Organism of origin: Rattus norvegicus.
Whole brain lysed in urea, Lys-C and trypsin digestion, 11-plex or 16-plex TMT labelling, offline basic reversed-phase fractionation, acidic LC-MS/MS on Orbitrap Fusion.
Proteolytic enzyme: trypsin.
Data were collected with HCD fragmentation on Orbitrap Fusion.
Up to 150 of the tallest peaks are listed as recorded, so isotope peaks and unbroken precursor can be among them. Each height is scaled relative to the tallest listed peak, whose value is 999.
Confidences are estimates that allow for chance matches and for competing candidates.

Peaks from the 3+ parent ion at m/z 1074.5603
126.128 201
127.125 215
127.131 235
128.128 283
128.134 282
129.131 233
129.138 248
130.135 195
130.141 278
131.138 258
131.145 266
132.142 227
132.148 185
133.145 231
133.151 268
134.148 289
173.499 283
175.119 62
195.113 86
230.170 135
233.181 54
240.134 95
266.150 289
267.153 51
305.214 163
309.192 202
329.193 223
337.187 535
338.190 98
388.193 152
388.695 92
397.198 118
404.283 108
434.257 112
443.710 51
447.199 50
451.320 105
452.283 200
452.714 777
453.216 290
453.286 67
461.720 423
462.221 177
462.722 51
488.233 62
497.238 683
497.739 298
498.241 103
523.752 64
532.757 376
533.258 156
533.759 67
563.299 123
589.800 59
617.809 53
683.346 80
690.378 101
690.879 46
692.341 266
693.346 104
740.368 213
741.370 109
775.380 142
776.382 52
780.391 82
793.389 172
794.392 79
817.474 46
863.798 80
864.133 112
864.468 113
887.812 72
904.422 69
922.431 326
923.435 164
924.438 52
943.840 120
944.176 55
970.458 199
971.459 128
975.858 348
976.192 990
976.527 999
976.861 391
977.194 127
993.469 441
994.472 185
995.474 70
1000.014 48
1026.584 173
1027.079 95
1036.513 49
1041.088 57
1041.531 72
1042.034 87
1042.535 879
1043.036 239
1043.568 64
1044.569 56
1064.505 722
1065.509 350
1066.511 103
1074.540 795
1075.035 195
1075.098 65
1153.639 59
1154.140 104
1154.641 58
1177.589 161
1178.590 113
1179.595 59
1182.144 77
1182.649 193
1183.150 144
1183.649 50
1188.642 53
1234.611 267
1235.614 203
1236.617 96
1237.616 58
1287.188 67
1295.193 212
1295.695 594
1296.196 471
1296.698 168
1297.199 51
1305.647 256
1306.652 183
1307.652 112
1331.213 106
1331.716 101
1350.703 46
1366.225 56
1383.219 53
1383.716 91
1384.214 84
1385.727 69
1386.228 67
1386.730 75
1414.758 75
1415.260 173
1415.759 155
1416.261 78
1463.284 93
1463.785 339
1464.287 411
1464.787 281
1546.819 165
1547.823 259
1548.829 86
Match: (tmtpro)-C(cam)EGGVDAALQYAK(tmtpro)DM(ox)ARYM(ox)K(tmtpro)
Conf.: very likely
Elemental formula: C120[13C]21H228N30[15N]6O42S3
Mass error: +2.8 ppm
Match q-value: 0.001
Measured neutral mass: 3220.659 Da
Interpreted peaks:
- b8, 1064.51
- b7, 993.47
- b8 isotope, 1065.51
- b6, 922.43
- tag reporter, 134.15
- tag reporter, 128.13
- tag reporter, 128.13
- tag reporter, 130.14
- tag reporter, 133.15
- tag reporter, 131.15
- tag reporter, 131.14
- b10, 1305.65
- tag reporter, 129.14
- tag reporter, 127.13
- tag reporter, 129.13
- tag reporter, 133.15
- tag reporter, 132.14
- tag reporter, 127.13
- tag reporter, 126.13
- tag reporter, 130.14
- b7 isotope, 994.47
- tag reporter, 132.15
- b10 isotope, 1306.65
- b6 isotope, 923.44
- whole tag, 305.21
- b9, 1177.59
- b9 isotope, 1178.59
- b10 2nd isotope, 1307.65
- y1, 451.32
- b8 2nd isotope, 1066.51
- b7 2nd isotope, 995.47
- b6-H2O, 904.42
- b9 2nd isotope, 1179.60
- b6 2nd isotope, 924.44
- a8, 1036.51